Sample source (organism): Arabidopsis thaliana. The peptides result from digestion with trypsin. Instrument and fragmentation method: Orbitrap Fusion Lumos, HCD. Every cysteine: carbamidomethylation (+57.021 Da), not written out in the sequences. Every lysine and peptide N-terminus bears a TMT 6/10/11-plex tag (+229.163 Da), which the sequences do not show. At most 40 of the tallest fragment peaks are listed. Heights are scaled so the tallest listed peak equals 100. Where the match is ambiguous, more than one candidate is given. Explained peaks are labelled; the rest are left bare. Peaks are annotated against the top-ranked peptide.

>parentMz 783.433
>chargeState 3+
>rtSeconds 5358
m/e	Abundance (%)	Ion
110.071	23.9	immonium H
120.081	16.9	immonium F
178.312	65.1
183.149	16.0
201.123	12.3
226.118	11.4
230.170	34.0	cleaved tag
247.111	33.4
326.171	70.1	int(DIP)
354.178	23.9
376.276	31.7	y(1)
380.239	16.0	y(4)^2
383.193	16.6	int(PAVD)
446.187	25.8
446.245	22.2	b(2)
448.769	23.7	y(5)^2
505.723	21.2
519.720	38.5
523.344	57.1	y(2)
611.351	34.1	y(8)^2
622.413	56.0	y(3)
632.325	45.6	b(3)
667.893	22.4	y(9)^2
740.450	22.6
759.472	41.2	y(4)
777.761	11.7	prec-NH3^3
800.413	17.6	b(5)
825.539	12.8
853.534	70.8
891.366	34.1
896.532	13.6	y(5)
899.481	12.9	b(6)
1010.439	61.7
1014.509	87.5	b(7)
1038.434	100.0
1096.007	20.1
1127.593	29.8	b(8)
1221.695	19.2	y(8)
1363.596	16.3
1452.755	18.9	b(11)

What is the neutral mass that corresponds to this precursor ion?
M = (m/z − 1.00728) × 3 = 2347.277 Da.

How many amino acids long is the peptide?
A total of 16 residues.

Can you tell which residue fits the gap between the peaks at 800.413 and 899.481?
Peak-to-peak difference 99.068; matches valine (V), residue mass 99.068.

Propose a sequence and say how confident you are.
1. SEWPAVDIPLDHHVFK, probability 0.99

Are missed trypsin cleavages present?
Zero missed sites.

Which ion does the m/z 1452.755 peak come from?
m/z 1452.755 is identified as b(11), representing the first 11 residues (SEWPAVDIPLD), charge 1+.

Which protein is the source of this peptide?
Bifunctional purple acid phosphatase 26 (PAP26, Q949Y3), residues 31 to 46 (other genes whose proteins hold it: 1).